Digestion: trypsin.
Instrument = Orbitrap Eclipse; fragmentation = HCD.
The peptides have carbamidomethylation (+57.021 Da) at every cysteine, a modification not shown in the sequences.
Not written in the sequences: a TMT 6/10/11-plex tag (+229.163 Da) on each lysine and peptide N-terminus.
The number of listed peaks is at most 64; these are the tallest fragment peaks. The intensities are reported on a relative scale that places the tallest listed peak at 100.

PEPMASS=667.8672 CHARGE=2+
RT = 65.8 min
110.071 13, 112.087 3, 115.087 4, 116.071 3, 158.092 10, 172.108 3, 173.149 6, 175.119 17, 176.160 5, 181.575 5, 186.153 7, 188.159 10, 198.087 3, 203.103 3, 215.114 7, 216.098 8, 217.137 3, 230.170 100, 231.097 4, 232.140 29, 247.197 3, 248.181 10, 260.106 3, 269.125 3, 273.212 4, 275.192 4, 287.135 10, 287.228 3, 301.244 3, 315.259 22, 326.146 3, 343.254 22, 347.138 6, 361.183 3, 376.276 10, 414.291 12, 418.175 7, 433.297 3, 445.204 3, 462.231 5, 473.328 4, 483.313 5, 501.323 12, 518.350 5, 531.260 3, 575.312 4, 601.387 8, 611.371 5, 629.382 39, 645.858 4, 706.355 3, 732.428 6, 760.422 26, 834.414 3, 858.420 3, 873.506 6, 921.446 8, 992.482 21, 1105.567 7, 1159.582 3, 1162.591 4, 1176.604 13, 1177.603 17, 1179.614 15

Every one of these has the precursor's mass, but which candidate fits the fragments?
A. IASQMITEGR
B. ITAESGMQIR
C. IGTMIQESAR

A, sequence IASQMITEGR.

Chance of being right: 0.99
Peak identities: 112.087 (Imm-R-17), 158.092 (y_1-17), 175.119 (y_1), 198.087 (internal SQ-18), 203.103 (internal TE-28), 215.114 (y_2-17), 216.098 (internal SQ), 230.170 (intact tag), 231.097 (internal TE), 232.140 (y_2), 260.106 (internal QM), 269.125 (internal ASQ-18), 287.135 (internal ASQ), 315.259 (a_1), 343.254 (b_1), 347.138 (internal SQM), 361.183 (y_3), 414.291 (b_2), 418.175 (internal ASQM), 445.204 (y_4-17), 462.231 (y_4), 473.328 (a_3), 483.313 (b_3-18), 501.323 (b_3), 575.312 (y_5), 601.387 (a_4), 611.371 (b_4-18), 629.382 (b_4), 706.355 (y_6), 732.428 (a_5), 760.422 (b_5), 834.414 (y_7), 873.506 (b_6), 921.446 (y_8), 992.482 (y_9)